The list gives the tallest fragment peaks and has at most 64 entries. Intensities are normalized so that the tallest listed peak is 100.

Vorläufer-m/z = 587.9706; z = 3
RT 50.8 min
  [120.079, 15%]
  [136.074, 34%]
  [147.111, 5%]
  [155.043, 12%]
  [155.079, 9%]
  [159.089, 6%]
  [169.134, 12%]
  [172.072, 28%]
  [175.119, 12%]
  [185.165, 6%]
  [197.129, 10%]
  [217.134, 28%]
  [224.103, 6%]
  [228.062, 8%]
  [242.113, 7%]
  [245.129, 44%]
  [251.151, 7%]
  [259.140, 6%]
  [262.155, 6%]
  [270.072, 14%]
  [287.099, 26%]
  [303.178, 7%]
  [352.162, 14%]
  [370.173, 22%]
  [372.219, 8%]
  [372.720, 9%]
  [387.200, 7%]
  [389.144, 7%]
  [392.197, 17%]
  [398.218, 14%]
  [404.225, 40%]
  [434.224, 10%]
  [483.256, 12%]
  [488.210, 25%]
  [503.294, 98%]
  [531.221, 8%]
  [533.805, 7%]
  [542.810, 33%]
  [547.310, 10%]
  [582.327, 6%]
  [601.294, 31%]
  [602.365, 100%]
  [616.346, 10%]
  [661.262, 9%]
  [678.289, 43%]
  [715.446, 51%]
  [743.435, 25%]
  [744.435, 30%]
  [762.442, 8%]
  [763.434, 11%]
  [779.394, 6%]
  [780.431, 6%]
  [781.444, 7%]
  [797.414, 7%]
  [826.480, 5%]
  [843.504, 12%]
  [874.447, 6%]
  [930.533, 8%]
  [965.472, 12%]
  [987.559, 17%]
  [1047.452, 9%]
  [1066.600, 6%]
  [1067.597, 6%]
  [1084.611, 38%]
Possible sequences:
1) NGDPFFPGSQLVVTQR (99%)
Elemental formula: C79H120N22O24
Monoisotopic mass: 1760.8846 Da
Precursor mass error: +3.1 ppm
Bonds covered: 13 of 15
Source protein: Doublecortin domain-containing protein 2B (DCDC2B, A2VCK2)
Protein positions: 16-31
Order taken from the database: N1-G2, P4-F5
Assigned peaks:
| m/z | ion |
|---|---|
| 602.365 | y5 |
| 503.294 | y4 |
| 715.446 | y6 |
| 245.129 | PF internal |
| 678.289 | b6 |
| 404.225 | y3 |
| 1084.611 | y10 |
| 542.810 | y10++ |
| 172.072 | b2 |
| 217.134 | PF-CO internal |
| 287.099 | b3 |
| 370.173 | PGSQ internal |
| 392.197 | PFF internal |
| 987.559 | y9 |
| 120.079 | F immonium |
| 270.072 | b3-NH3 |
| 155.043 | b2-NH3 |
| 843.504 | y7 |
| 175.119 | y1 |
| 483.256 | PGSQL internal |
| 616.346 | y11++ |
| 661.262 | b6-NH3 |
| 1047.452 | b10 |
| 930.533 | y8 |
| 531.221 | b5 |
| 303.178 | y2 |
| 533.805 | y10-H2O++ |
| 242.113 | PGS internal |
| 387.200 | y3-NH3 |
| 1067.597 | y10-H2O 13C |
| 582.327 | PGSQLV internal |
| 1066.600 | y10-H2O |
| 224.103 | PGS-H2O internal |
| 826.480 | y7-NH3 |

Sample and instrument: Sample: Homo sapiens. Digestion enzyme: trypsin. For these spectra the fragmentation method was HCD.